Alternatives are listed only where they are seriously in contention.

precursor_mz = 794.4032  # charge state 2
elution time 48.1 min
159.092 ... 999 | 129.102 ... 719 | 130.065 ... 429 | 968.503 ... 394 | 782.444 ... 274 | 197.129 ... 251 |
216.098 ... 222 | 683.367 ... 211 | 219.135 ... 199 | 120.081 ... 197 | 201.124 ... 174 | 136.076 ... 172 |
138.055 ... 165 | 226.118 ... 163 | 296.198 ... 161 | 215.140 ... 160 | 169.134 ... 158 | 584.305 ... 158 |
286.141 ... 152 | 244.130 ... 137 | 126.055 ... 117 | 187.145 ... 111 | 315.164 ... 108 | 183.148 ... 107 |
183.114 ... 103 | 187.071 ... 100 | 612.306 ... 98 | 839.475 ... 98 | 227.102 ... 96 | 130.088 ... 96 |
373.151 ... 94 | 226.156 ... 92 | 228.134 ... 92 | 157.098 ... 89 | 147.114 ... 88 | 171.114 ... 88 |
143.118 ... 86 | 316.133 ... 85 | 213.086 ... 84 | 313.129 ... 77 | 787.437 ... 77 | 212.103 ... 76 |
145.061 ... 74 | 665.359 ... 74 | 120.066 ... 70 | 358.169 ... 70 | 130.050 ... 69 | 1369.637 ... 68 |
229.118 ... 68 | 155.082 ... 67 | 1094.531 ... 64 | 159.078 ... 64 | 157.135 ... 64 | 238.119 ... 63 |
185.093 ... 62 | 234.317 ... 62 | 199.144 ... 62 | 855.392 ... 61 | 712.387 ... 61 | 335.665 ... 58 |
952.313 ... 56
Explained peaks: {"120.07": "y1 +T", "219.14": "y2 +V", "145.06": "b2 +GS", "584.31": "b6", "782.44": "b8 +VV", "968.50": "b10 +GE", "201.12": "y2-H2O", "665.36": "b7-H2O", "612.31": "b12-H2O^2", "216.10": "SGA internal", "228.13": "GAV internal", "286.14": "VGE internal", "296.20": "PVV internal", "373.15": "GEW internal", "159.09": "immonium W"}
Rank 1: GSDKPVVVGEWSGAVT 99%
Chemical formula: C70H110N18O24 | Precursor mass error: -1.4 ppm | Share of listed intensity explained: 37% | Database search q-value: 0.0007 | Neutral mass: 1586.792 Da | Order not fixed by the main ion series: G1-S2, D3-V6, G9-E10, W11-A14

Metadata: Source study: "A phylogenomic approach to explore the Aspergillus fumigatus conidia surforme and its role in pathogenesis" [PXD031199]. Proteolysis: trypsin. Instrument for these spectra: Q Exactive HF.